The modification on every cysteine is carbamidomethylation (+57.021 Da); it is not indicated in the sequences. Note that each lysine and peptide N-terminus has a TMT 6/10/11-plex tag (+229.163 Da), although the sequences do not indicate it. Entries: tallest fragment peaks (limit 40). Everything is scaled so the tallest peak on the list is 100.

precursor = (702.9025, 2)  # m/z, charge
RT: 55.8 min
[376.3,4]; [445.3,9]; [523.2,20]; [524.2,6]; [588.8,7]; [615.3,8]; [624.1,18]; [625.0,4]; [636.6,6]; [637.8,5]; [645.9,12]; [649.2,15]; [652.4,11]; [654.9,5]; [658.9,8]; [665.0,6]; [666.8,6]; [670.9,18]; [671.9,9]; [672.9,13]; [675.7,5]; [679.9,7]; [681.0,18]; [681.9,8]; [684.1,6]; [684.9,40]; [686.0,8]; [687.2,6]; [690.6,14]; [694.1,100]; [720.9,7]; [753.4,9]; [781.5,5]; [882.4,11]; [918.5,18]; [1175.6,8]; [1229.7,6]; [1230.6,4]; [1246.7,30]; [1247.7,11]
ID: TRHEEFK [secure, 98%]
Explained intensity: 36%; Backbone bonds with an ion: 5 of 6; Protein: Nucleobindin-2 (Nucb2, Q9JI85); Residues: 172-178; Protein's organism: Rattus norvegicus; Precursor neutral mass: 1403.790 Da
Labelled peaks: 694.1 [precursor-H2O++] | 523.2 [y2] | 918.5 [y5] | 882.4 [b5] | 652.4 [y3] | 753.4 [b4] | 524.2 [y2 isotope] | 781.5 [y4] | 376.3 [y1]

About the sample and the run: The sample comes from Rattus norvegicus. Sample details: strain: Han Wistar (RjHan:WI); time: 12 weeks on diet; diet: CDAA and CSAA animals mixed in one TMT plex. Protein digestion was performed with trypsin. Setup: Orbitrap Fusion Lumos, CID. Fragment tolerance: 0.5 m/z.